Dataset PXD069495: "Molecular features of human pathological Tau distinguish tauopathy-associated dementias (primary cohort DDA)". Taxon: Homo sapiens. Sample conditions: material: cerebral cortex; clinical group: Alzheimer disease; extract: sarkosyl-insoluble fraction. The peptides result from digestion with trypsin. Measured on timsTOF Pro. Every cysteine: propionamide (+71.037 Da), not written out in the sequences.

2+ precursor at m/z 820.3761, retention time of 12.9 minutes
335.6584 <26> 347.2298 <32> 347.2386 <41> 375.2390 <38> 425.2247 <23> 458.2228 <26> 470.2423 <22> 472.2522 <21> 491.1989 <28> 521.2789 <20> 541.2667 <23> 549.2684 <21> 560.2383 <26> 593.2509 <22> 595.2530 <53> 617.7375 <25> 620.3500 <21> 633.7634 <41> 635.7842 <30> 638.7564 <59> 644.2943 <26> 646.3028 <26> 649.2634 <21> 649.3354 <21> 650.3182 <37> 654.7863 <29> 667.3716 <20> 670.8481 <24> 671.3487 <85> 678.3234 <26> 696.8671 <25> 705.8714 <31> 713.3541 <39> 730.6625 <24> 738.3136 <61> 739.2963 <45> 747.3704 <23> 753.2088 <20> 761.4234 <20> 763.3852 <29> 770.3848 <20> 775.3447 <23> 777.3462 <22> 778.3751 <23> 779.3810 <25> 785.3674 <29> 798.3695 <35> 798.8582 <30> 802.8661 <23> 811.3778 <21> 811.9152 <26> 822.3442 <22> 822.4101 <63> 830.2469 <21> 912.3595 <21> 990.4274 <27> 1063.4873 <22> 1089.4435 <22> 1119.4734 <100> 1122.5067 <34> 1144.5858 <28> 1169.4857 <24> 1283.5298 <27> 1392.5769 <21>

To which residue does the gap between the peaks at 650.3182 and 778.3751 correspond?
The gap is 128.0569, which matches glutamine (Q), residue mass 128.0586.

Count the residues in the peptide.
The peptide has 13 residues.

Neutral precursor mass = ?
Neutral mass = 2 × (m/z − 1.00728) = 1638.738 Da.

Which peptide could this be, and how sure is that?
LRSDCESQECVTK
Conf.: secure, 99%

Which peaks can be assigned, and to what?
1119.4734 = b9; 738.3136 = b12-H2O²⁺; 638.7564 = b10-NH3²⁺; 633.7634 = y10-NH3²⁺; 650.3182 = y5; 347.2298 = y3; 990.4274 = b8; 1283.5298 = y10; 646.3028 = b5; 560.2383 = b9²⁺; 775.3447 = b6; 778.3751 = y6; 472.2522 = b4; 1392.5769 = b11; 811.3778 = precursor-H2O²⁺; 521.2789 = y4

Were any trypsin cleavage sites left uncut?
1 left uncut: after R2.

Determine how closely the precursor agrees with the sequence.
A theoretical m/z of 820.3744 puts the error at +2.1 ppm.

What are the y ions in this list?
y3, y4, y5, y6 and y10.

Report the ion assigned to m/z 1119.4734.
Identity of m/z 1119.4734: b9 - the first 9 residues (LRSDCESQE), charge 1+.